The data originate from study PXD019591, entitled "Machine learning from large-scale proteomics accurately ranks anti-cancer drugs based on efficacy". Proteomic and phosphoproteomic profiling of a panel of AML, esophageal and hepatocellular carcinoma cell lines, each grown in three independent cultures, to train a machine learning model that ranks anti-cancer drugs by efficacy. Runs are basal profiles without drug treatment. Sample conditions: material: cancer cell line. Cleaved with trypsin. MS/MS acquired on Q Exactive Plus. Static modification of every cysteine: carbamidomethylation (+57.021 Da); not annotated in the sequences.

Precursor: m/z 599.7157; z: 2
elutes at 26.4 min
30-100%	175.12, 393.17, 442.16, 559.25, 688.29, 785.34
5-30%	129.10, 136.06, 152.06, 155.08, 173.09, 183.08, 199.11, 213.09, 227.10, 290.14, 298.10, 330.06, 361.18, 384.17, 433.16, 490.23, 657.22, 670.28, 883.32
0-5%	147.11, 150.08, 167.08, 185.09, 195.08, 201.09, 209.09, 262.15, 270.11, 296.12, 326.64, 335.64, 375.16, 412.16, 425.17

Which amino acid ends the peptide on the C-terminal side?
That is arginine (R).

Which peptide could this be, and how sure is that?
EADPES(+79.97)EADR (prob. 99%)

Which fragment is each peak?
173.09 -> a_2+, 175.12 -> y_1+, 183.08 -> b_2-H2O+, 185.09 -> internal DP-CO, 199.11 -> internal PE-CO, 201.09 -> b_2+, 209.09 -> internal PE-H2O, 213.09 -> internal DP, 227.10 -> internal PE, 290.14 -> y_2+, 298.10 -> b_3-H2O+, 361.18 -> y_3+, 393.17 -> y_7-H3PO4++, 433.16 -> y_7-H2O++, 442.16 -> y_7++, 490.23 -> y_4+, 559.25 -> y_5-H3PO4+, 657.22 -> y_5+, 688.29 -> y_6-H3PO4+, 785.34 -> y_7-H3PO4+, 883.32 -> y_7+

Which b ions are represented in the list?
b2.

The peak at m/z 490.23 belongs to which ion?
Assignment for m/z 490.23: y_4+, i.e. the last 4 residues (EADR), charge 1+.

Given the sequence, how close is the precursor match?
A theoretical m/z of 599.7166 puts the error at -1.5 ppm.

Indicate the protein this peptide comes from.
Golgi integral membrane protein 4 (GOLIM4, O00461), residues 533 to 542.